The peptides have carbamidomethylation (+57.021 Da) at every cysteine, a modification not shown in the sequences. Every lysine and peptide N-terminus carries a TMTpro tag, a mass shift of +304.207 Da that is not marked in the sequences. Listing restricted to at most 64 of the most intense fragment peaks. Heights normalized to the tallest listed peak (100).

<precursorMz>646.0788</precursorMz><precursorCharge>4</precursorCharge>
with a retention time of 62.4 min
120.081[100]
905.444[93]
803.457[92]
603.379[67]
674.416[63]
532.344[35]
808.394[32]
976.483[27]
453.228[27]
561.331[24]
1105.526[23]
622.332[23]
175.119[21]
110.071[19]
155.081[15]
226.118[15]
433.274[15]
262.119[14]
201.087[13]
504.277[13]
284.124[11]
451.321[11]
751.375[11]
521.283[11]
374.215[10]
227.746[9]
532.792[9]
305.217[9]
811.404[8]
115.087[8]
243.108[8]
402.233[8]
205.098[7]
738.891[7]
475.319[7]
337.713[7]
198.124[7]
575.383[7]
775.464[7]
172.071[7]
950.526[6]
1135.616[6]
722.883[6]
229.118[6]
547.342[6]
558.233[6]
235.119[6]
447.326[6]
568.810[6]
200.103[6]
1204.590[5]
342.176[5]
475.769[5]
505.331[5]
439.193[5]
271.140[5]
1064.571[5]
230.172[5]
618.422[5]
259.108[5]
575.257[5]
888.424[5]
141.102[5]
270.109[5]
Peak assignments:
y1 +R	175.119
y3 +AQ	374.215
y4 +F	521.283
y5 +T	622.332
y6 +E	751.375
y7 +G	808.394
y8 +P	905.444
y8++	453.228
y9 +A	976.483
y10 +E	1105.526
y11 +V	1204.590
b2 +GL	475.319
b3 +G	532.344
b4 +A	603.379
b5 +A	674.416
b6 +E	803.457
b7 +F	950.526
b9 +GG	1064.571
b10 +A	1135.616
y8-NH3	888.424
a2	447.326
a4	575.383
a6	775.464
int PG	155.081
int GN	172.071
int AQ	200.103
int AE	201.087
int FG	205.098
int APG	226.118
int VE	229.118
int AGN	243.108
int FGG	262.119
int GNV	271.140
int PGE	284.124
int AGNV	342.176
imm. F	120.081
tag ion	305.217
Best candidate: GLGAAEFGGAAGNVEAPGETFAQR - almost certain, 99%
Theoretical neutral mass: 2580.2893 Da | Protein: DNA-directed RNA polymerase II subunit GRINL1A, isoforms 4/5 (POLR2M, Q6EEV4) | Protein's organism: Homo sapiens | Observed mass: 2580.286 Da | Order taken from the database: G1-L2, A11-N13, A22-Q23

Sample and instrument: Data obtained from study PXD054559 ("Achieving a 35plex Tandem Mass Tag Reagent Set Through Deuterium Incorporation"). The sample analysed here came from Homo sapiens. Recorded for this sample: material: cells. Digestion: trypsin. How were the ions fragmented? By HCD.